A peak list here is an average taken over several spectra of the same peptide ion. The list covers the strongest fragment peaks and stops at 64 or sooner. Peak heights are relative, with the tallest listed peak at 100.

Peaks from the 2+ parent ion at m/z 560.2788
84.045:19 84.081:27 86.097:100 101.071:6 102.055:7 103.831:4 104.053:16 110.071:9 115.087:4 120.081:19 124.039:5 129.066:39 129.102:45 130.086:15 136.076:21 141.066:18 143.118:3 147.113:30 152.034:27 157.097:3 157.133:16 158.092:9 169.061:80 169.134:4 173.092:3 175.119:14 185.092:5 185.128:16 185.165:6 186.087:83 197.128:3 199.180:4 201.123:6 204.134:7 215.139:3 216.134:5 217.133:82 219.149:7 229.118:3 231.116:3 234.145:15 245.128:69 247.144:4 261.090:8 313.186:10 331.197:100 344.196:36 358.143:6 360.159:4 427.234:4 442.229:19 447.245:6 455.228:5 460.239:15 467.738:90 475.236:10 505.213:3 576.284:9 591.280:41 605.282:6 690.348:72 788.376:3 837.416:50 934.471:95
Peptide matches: {"GQPFVMEPSK": "99%"}
Calculated mass: 1118.5430 Da
Protein: Elongation factor Ts (tsf, P0A6P1)
Position in protein: 231-240
Order not shown by the fragments: G1-Q2
Peak labels:
84.045 Imm-E-H2O
84.081 Imm-K-NH3
101.071 Imm-Q
102.055 Imm-E
104.053 Imm-M
120.081 Imm-F
129.102 y1-H2O
130.086 y1-NH3
147.113 y1
157.097 int(PS-CO)
158.092 a2
169.061 b2-NH3
185.092 int(PS)
186.087 b2
216.134 y2-H2O
217.133 int(PF-CO)
219.149 int(FV-CO)
231.116 int(VM)
234.145 y2
245.128 int(PF)
247.144 int(FV)
261.090 int(ME)
313.186 y3-H2O
331.197 y3
344.196 int(PFV)
358.143 int(MEP)
360.159 int(VME)
442.229 y4-H2O
460.239 y4
467.738 y8^2+
475.236 int(PFVM)
591.280 y5
690.348 y6
837.416 y7
934.471 y8

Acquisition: The sample was taken from Escherichia coli. Fragmentation: HCD.